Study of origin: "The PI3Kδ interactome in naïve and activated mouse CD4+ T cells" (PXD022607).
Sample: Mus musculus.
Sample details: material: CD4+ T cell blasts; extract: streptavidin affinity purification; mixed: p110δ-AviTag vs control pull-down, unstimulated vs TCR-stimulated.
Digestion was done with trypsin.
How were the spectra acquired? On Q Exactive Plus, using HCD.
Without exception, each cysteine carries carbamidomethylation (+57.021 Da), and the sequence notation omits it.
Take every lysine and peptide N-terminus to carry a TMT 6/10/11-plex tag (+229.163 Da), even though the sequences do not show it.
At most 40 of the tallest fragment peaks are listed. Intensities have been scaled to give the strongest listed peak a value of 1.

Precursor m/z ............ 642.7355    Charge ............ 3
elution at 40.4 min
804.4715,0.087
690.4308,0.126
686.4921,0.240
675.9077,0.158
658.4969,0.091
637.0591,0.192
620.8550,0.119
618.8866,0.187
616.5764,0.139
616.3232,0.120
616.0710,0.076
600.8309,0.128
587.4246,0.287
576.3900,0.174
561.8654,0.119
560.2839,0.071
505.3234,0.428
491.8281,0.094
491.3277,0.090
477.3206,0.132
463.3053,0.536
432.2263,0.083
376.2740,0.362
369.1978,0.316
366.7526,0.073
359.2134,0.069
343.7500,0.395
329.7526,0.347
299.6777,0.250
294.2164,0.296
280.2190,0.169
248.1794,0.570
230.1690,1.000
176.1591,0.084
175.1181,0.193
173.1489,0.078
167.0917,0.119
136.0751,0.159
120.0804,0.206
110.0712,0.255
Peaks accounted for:
y1 +K	376.27
y2 +S	463.31
y3 +I	576.39
y4 +N	690.43
y5 +N	804.47
y9^2	620.86
b1 +K	587.42
b1^2	294.22
b2 +V	686.49
b2^2	343.75
b5^2 +PPE	505.32
b6^2 +L	561.87
b7^2 +N	618.89
b8^2 +N	675.91
a2	658.50
parent-NH3^3	637.06
intact tag	230.17
Call: KVPPELNNISK (0.99)
Mods: only the fixed ones
Theoretical neutral mass: 1925.1918 Da
Mass error: -3.7 ppm
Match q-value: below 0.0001
Protein's organism: Mus musculus
Order not fixed by the main ion series: P3-E5